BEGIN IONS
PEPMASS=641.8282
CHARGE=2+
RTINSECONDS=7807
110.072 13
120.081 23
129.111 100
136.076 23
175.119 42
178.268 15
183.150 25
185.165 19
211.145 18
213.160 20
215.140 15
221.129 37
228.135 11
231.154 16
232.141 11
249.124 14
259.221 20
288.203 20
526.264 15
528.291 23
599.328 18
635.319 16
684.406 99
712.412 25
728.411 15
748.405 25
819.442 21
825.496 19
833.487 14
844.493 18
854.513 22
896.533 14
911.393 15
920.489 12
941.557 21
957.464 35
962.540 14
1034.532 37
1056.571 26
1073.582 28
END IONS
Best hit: TFNTALSLMER
Confidence: secure, 99%
Monoisotopic mass: 1281.6387 Da
Bonds covered: 6 of 10
Organism: Rhizobium etli
Assigned peaks: 120.081 = immonium F, 175.119 = y1, 221.129 = a2, 249.124 = b2, 635.319 = y5, 748.405 = y6, 819.442 = y7, 920.489 = y8, 1034.532 = y9

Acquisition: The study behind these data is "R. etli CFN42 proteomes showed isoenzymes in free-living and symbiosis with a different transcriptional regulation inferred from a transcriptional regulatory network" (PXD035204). Organism of origin: Rhizobium etli CFN 42. Sample details: strain: CFN42; material: free-living cells; setting: free-living culture; time: 6 h growth; medium: minimal medium with ammonium chloride and succinate. Protease used: trypsin. Mass spectrometer LTQ, fragmentation HCD.